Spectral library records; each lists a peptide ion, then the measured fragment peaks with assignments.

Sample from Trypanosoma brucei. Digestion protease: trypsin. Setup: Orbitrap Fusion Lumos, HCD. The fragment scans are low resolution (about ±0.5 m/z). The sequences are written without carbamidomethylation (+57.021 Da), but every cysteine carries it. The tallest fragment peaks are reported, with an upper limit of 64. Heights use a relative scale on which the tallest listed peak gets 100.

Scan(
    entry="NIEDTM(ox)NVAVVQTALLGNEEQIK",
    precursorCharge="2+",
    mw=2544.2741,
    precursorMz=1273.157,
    mzs=[200.19, 228.14, 329.26, 385.27, 457.00, 500.31, 517.33, 526.41, 561.60, 567.32, 573.28, 577.30, 646.35, 683.92, 688.21, 706.27, 760.47, 761.47, 784.30, 817.46, 818.38, 821.39, 834.46, 841.47, 852.55, 869.37, 870.32, 893.61, 898.46, 915.52, 916.50, 917.43, 930.50, 931.53, 933.48, 934.49, 955.76, 986.38, 987.43, 1004.39, 1023.45, 1043.58, 1044.63, 1062.76, 1114.69, 1115.62, 1133.52, 1165.80, 1202.81, 1215.62, 1216.90, 1325.72, 1326.76, 1343.79, 1344.82, 1442.89, 1443.91, 1541.92, 1542.86, 1612.98, 1613.97, 1615.05, 1712.09, 1722.93],
    intensities=[23, 32, 17, 14, 21, 15, 22, 14, 14, 19, 17, 22, 24, 15, 17, 19, 22, 14, 19, 100, 41, 18, 18, 15, 14, 18, 15, 14, 16, 16, 16, 14, 50, 20, 29, 23, 16, 15, 15, 27, 14, 31, 16, 18, 42, 15, 14, 19, 15, 48, 33, 16, 39, 50, 24, 92, 60, 61, 49, 86, 65, 18, 14, 15],
    ann=["a(2)", "b(2)", "a(3)", "", "", "y(4)-17", "y(4)", "", "", "", "b(5)", "", "y(5)", "", "", "", "y(6)", "y(6) iso1", "", "y(7)", "y(7) iso1", "", "b(7)", "", "", "", "", "", "", "b(8)-18", "", "", "y(8)", "y(8) iso1", "b(8)", "", "", "b(9)-18", "b(9)-17", "b(9)", "", "y(9)", "y(9) iso1", "", "y(10)", "y(10) iso1", "", "", "", "y(11)", "", "y(12)-18", "y(12)-17", "y(12)", "y(12) iso1", "y(13)", "y(13) iso1", "y(14)", "y(14) iso1", "y(15)", "y(15) iso1", "", "y(16)", ""]
)
Estimated confidence: almost certain

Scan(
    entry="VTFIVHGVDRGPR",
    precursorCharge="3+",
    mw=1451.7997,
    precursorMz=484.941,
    mzs=[128.82, 129.80, 138.82, 173.90, 175.09, 175.95, 183.83, 185.40, 201.89, 221.89, 233.91, 237.73, 243.56, 244.16, 249.82, 261.75, 299.21, 329.56, 330.69, 332.18, 362.77, 369.29, 370.09, 379.32, 409.57, 417.50, 418.57, 419.33, 438.91, 439.76, 446.32, 447.72, 452.52, 467.42, 468.55, 469.59, 488.27, 489.06, 497.19, 508.45, 545.15, 553.78, 600.57, 618.33, 619.11, 621.53, 627.29, 655.51, 656.30, 669.03, 677.80, 682.55, 696.49, 738.51, 739.47, 740.45, 756.49, 768.48, 769.44, 869.57, 876.53, 877.48, 893.58, 975.58],
    intensities=[7, 3, 2, 15, 3, 2, 4, 1, 9, 9, 9, 2, 2, 2, 7, 5, 4, 3, 9, 6, 3, 2, 4, 11, 3, 2, 5, 3, 8, 7, 2, 37, 3, 3, 3, 1, 4, 3, 65, 2, 5, 58, 2, 7, 6, 2, 100, 3, 2, 11, 65, 5, 2, 1, 7, 3, 3, 3, 2, 2, 4, 2, 2, 2],
    ann=["", "", "", "", "", "", "", "", "", "", "y(6)(3+)", "", "", "", "", "", "", "", "", "", "", "", "", "", "", "", "", "", "", "", "", "y(8)(2+)", "", "", "", "", "", "", "y(9)(2+)", "", "", "y(10)(2+) or b(10)-18(2+)", "", "", "", "", "y(11)(2+)", "", "", "", "y(12)(2+)", "", "", "", "", "", "y(7)", "", "", "", "", "", "", ""]
)
Estimated confidence: almost certain

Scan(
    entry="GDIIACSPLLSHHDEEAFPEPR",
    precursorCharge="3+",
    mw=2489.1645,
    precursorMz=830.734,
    mzs=[157.13, 159.14, 175.16, 183.19, 185.18, 199.23, 201.22, 211.19, 215.19, 227.24, 228.19, 230.24, 255.22, 258.19, 272.25, 273.24, 286.23, 298.19, 324.31, 329.24, 357.21, 371.30, 399.35, 411.29, 442.30, 458.30, 481.36, 498.36, 499.32, 529.28, 560.38, 613.64, 614.47, 645.41, 659.40, 682.57, 716.52, 717.47, 725.84, 726.59, 782.65, 813.45, 887.75, 888.60, 930.94, 931.71, 974.56, 975.59, 1002.71, 1011.34, 1012.25, 1046.80, 1047.69, 1089.60, 1090.58, 1103.35, 1226.65, 1227.64, 1363.70, 1364.69, 1450.76, 1451.72, 1452.73, 1563.77],
    intensities=[15, 34, 21, 15, 19, 17, 14, 15, 17, 14, 22, 15, 17, 21, 100, 15, 90, 19, 15, 22, 27, 19, 29, 15, 16, 14, 15, 42, 17, 16, 22, 17, 17, 19, 15, 23, 23, 16, 17, 15, 26, 23, 88, 27, 23, 44, 27, 15, 16, 46, 23, 95, 44, 41, 23, 26, 62, 37, 37, 24, 48, 40, 16, 15],
    ann=["y(1)-18", "", "y(1)", "", "", "", "y(3)(2+)", "", "", "", "", "", "y(2)-17", "a(3)", "y(2)", "", "b(3)", "", "", "", "", "a(4)", "b(4)", "", "", "", "y(4)-17", "y(4)", "y(4) iso1", "", "", "", "", "y(5)", "", "y(11)(2+)", "y(6)", "", "y(12)(2+)", "", "y(13)(2+)", "", "y(15)(2+)", "", "y(16)(2+)", "", "y(8)", "y(8) iso1", "", "y(17)(2+)", "", "y(18)(2+)", "", "y(9)", "y(9) iso1", "y(19)(2+)", "y(10)", "y(10) iso1", "y(11)", "y(11) iso1", "y(12)", "y(12) iso1", "", "y(13)"]
)
Estimated confidence: almost certain

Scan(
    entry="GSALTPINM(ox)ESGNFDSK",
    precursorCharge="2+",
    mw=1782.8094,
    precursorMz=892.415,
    mzs=[147.07, 149.11, 158.09, 159.08, 175.08, 183.14, 185.08, 187.10, 198.10, 199.08, 211.18, 215.16, 216.10, 228.16, 234.15, 235.12, 246.18, 254.10, 262.11, 270.11, 272.15, 286.25, 299.12, 301.21, 311.22, 317.15, 325.22, 329.25, 349.16, 385.22, 402.24, 412.28, 430.34, 496.27, 537.42, 560.28, 561.26, 573.15, 629.40, 637.34, 659.43, 667.34, 678.02, 688.41, 728.37, 754.39, 822.48, 828.51, 874.46, 883.54, 1007.58, 1080.60, 1094.65, 1095.59, 1121.44, 1144.51, 1145.55, 1257.66, 1273.62, 1290.67, 1291.65, 1354.69, 1355.69, 1391.81],
    intensities=[20, 19, 20, 26, 27, 37, 19, 18, 100, 16, 19, 32, 39, 29, 47, 15, 33, 17, 19, 16, 24, 22, 36, 39, 16, 38, 28, 18, 23, 17, 20, 24, 33, 18, 16, 47, 25, 18, 18, 24, 31, 26, 51, 19, 17, 35, 17, 18, 43, 30, 19, 37, 30, 18, 21, 33, 22, 15, 17, 100, 46, 85, 44, 19],
    ann=["y(1)", "", "", "", "", "", "", "", "b(3)-18", "", "", "", "b(3)", "", "y(2)", "", "", "", "", "", "", "", "", "a(4)", "b(4)-18", "", "", "b(4)", "y(3)", "", "a(5)", "b(5)-18", "b(5)", "y(4)", "", "", "", "", "y(11)(2+)", "", "", "y(6)", "y(12)(2+)", "", "y(13)(2+)", "y(7)", "", "", "", "", "", "", "", "", "", "y(10)", "y(10) iso1", "y(11)", "", "", "", "y(12)", "y(12) iso1", ""]
)
Estimated confidence: almost certain